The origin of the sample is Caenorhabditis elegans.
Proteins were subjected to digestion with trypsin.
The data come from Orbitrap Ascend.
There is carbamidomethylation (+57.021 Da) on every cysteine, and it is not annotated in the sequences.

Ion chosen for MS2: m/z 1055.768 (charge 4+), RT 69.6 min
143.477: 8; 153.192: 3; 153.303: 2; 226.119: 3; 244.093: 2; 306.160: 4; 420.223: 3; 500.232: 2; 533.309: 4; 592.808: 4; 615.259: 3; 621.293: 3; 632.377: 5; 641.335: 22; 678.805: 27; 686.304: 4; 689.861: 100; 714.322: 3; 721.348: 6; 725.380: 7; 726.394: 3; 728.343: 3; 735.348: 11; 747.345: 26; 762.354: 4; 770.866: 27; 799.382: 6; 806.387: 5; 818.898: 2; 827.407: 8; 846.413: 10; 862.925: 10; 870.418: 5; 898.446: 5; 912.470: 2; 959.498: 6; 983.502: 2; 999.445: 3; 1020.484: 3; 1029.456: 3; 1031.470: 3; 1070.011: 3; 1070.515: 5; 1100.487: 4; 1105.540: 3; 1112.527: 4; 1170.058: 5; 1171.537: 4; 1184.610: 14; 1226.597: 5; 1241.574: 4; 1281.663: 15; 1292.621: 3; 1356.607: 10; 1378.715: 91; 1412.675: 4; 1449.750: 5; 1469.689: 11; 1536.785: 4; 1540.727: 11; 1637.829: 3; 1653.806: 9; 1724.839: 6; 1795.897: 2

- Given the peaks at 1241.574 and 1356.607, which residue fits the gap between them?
  Subtraction gives 115.033, which matches the residue mass of aspartate (D) (115.027).

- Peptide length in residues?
  The peptide is 39 residues long.

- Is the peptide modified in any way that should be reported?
  Negative.

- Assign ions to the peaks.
  internal PQ: 226.119
b(2): 244.093
y(2): 306.160
internal PPPQ: 420.223
b(8)^2: 500.232
internal PPPQL: 533.309
y(11)^2: 592.808
b(10)^2: 621.293
internal PPPQLV: 632.377
y(12)^2: 641.335
b(11)^2: 678.805
y(13)^2: 689.861
y(14)^2: 725.380
b(12)^2: 735.348
y(7): 747.345
b(13)-NH3^2: 762.354
b(13)^2: 770.866
b(14)-NH3^2: 818.898
b(14)^2: 827.407
y(8): 846.413
b(15)^2: 862.925
b(16)^2: 898.446
y(9): 959.498
b(8): 999.445
b(18)^2: 1020.484
b(19)^2: 1070.011
b(19)^2 13C: 1070.515
b(20)^2: 1105.540
b(9): 1112.527
b(21)^2: 1170.058
y(11): 1184.610
b(22)^2: 1226.597
b(10): 1241.574
y(12): 1281.663
b(11): 1356.607
y(13): 1378.715
b(26)-H2O^2: 1412.675
y(14): 1449.750
b(12): 1469.689
y(15): 1536.785
b(13): 1540.727
y(16): 1637.829
b(14): 1653.806
b(15): 1724.839
b(16): 1795.897

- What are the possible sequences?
  NEQDVQRELEDIALAADEVAELMTSAPPPQLVGPSAEMR
Match probability: 99%

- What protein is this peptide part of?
  Condensin complex subunit dpy-26 (dpy-26, G5EGE9), residues 703 to 741.

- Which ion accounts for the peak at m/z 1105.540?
  m/z 1105.540 is identified as b(20)^2, representing the first 20 residues (NEQDVQRELEDIALAADEVA), charge 2+.

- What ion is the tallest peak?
  At m/z 689.861 the ion is y(13)^2, which denotes the last 13 residues (PPPQLVGPSAEMR), charge 2+.

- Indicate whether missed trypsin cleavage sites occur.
  The number of missed sites is 1: after R7.